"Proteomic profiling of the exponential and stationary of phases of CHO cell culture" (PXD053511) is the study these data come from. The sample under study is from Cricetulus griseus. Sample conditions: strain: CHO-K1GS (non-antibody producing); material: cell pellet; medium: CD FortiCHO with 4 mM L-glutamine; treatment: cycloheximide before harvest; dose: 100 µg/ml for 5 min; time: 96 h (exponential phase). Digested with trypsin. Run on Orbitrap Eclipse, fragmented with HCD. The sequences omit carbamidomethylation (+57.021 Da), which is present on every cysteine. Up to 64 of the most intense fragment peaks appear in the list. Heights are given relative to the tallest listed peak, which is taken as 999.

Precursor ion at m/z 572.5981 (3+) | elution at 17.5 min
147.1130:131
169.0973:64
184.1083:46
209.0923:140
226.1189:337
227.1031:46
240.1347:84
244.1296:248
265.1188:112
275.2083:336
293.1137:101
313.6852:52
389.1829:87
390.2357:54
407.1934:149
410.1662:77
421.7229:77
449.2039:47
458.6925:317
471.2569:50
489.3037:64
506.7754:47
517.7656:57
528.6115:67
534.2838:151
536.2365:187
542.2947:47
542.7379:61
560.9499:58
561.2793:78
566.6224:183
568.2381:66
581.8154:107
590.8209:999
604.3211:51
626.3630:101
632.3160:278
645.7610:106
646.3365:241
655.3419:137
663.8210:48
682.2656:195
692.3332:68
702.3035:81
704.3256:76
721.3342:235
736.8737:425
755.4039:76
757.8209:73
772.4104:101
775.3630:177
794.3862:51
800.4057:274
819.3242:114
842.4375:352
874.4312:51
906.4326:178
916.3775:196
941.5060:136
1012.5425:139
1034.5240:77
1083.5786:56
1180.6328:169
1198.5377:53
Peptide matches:
- RYPSGAPAPHCEMSR: probable
PTMs: only the fixed ones
Monoisotopic mass: 1714.7668 Da
Error: +3.3 ppm
Explained intensity: 21%
Precursor neutral mass: 1714.772 Da
Stretches of unproven order: R1-G5, P7-A8, C11-R15
Peaks accounted for: 410.17: y_6 2+, 458.69: y_7 2+, 517.77: b_10 2+, 542.74: y_9 2+, 561.28: b_5, 604.32: a_6, 632.32: b_6, 682.27: y_5, 772.41: a_8, 800.41: b_8, 819.32: y_6, 916.38: y_7, 1034.52: b_10
Probably mixed in: DKYEPAAVSEHVDKK (3+, m/z 572.63): 147.11: y_1, 244.13: b_2, 275.21: y_2, 390.24: y_3, 407.19: b_3, 489.30: y_4, 536.24: b_4, 626.36: y_5, 704.33: b_6, 755.40: y_6, 775.36: b_7, 842.44: y_7, 874.43: b_8, 941.51: y_8, 1012.54: y_9, 1083.58: y_10, 1180.63: y_11